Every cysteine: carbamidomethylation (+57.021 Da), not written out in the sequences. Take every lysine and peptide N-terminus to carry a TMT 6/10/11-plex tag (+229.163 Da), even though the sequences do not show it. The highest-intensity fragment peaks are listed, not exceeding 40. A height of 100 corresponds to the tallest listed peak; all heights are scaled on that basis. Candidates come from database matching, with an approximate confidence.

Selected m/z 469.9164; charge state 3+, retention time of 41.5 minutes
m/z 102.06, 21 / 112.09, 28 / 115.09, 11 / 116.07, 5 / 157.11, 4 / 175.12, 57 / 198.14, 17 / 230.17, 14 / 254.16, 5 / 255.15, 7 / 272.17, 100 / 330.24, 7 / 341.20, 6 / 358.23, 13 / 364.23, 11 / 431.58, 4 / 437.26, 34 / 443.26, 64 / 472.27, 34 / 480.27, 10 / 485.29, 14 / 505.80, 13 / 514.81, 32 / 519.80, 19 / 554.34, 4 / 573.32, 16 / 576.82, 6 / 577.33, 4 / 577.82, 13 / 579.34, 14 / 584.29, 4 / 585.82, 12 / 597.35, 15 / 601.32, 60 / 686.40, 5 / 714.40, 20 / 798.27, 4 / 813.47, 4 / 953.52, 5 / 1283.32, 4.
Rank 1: QNEIVRS[Phospho]PR - 99%
Mods: phosphorylation on S7
Chemical formula: C53[13C]4H100N18[15N]O20P
Calculated mass: 1406.7234 Da
Error: +2.8 ppm
Bond coverage: 8 of 8
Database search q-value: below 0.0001
Source protein: Oxysterol-binding protein-related protein 6 (Osbpl6, Q8BXR9)
Taxon: Mus musculus
Observed mass: 1406.727 Da
Fragment ions:
y1	175.12
y2	272.17
b1	358.23
b2	472.27
b3	601.32
b4	714.40
b5	813.47
b6++	485.29
y1-H2O	157.11
y2-H2O	254.16
y2-NH3	255.15
y3-H3PO4	341.20
b3-NH3	584.29
b7-H3PO4++	519.80
a1	330.24
a3	573.32
a4	686.40
precursor-H3PO4+++	437.26
E immonium	102.06
R-NH3 immonium	112.09
cleaved tag	230.17

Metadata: This one is from Mus musculus. Experimental condition: method: TMT labelled, phosphopeptide enrichment, LC-MS/MS. Digestion: trypsin. Fragmentation method: HCD.